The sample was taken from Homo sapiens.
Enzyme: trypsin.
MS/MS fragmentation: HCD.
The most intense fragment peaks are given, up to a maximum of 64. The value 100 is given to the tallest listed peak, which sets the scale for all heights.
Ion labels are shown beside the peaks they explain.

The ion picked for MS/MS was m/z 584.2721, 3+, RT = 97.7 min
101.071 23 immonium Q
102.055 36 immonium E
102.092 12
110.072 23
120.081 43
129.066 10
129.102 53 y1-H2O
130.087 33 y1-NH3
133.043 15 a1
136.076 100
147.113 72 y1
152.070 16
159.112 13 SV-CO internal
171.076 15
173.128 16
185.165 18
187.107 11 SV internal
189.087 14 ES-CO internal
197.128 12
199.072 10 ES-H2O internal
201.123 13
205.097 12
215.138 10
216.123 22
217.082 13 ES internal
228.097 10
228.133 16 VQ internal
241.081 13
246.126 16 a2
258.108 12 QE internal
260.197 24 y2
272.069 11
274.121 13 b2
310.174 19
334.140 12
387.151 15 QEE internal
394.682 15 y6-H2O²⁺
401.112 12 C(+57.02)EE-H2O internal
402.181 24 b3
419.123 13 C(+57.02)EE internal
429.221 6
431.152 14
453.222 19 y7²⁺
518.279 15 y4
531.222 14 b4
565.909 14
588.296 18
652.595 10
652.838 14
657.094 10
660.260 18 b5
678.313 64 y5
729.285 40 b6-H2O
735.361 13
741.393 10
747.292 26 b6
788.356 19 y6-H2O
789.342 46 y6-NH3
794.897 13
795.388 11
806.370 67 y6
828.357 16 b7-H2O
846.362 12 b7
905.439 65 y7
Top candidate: C(+57.02)LQEESVVQC(+57.02)EELK (prob. 0.99)
Modified residues: carbamidomethylation on C1 and carbamidomethylation on C10
Formula: C71H119N19O28S2
Theoretical neutral mass: 1749.7913 Da
Protein: GRIP and coiled-coil domain-containing protein 2 (GCC2, Q8IWJ2)
Measured neutral mass: 1749.794 Da
Residues the ladder does not order: C1-L2